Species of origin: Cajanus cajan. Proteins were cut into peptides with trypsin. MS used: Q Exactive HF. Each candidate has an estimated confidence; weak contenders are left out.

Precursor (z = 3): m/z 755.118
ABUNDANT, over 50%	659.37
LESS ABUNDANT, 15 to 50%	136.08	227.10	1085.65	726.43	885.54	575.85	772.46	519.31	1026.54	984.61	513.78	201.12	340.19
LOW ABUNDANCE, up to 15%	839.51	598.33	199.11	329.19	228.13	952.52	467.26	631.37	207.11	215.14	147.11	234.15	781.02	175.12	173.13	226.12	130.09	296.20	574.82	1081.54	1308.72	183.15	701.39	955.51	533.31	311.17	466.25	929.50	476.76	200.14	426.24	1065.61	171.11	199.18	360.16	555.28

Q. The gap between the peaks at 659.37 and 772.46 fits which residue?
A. With a residue mass of 113.08, leucine or isoleucine (L/I) matches the gap of 113.09.

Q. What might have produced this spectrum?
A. GALRAEKPELLTVILPQSLSK
P(correct): 99%

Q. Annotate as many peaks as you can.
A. {"y1 +K": 147.11, "y2 +S": 234.15, "y6": 659.37, "y7 +L": 772.46, "y8 +I": 885.54, "y9 +V": 984.61, "y10 +T": 1085.65, "b6": 598.33, "b7 +K": 726.43, "b9 +PE": 952.52, "b9^2+": 476.76, "b10 +L": 1065.61, "b10^2+": 533.31, "y1-NH3": 130.09, "b12-H2O^2+": 631.37, "internal-TV-CO": 173.13, "internal-PE-CO": 199.11, "internal-TV": 201.12, "internal-LT": 215.14, "internal-PQ": 226.12, "internal-PE": 227.10, "internal-PEL": 340.19, "internal-AEKP": 426.24}

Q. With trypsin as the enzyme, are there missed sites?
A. 1, on the C-terminal side of R4.